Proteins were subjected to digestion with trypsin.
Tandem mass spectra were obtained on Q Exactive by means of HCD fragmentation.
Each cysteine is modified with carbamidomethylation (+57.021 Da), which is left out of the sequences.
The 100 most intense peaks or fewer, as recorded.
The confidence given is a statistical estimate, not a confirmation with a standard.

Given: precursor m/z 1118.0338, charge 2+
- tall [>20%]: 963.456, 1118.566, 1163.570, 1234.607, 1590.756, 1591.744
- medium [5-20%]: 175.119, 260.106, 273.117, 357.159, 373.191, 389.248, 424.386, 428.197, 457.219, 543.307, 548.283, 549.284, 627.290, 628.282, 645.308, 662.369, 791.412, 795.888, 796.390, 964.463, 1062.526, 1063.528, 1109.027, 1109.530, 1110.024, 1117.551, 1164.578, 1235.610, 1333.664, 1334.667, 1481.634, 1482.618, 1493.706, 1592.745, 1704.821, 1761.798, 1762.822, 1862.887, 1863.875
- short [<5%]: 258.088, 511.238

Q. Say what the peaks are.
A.
ion	m/z
y1+	175.119
y3+	389.248
y5+	662.369
y6+	791.412
y8+	963.456
y9+	1062.526
y10+	1163.570
y11+	1234.607
y12+	1333.664
y13+	1493.706
y14+	1590.756
y14++	795.888
y15+	1704.821
y16+	1761.798
y17+	1862.887
b2+	260.106
b3+	373.191
b6+	645.308
b4-NH3+	457.219
b6-H2O+	627.290
b6-NH3+	628.282
prec-H2O++	1109.027
internal PC	258.088
internal TGN	273.117
internal PCV	357.159
internal PCVA	428.197
y14++ M+1	796.390
y8+ M+1	964.463
y9+ M+1	1063.528
prec-H2O++ M+1	1109.530
prec-H2O++ M+2	1110.024
y10+ M+1	1164.578
y11+ M+1	1235.610
y12+ M+1	1334.667

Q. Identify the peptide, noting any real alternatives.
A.
* QMLTGNPCVATVGDECITLR | confident, 99%

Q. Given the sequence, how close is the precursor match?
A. That is an error of +1.6 ppm, since the calculated m/z is 1118.0320.

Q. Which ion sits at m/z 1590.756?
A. The identity of the m/z 1590.756 peak is y14+: the last 14 residues (PCVATVGDECITLR), charge 1+.

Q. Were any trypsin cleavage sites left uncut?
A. No missed sites.

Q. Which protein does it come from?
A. PpiC domain-containing protein (aq_592, O66854), residues 35 to 54.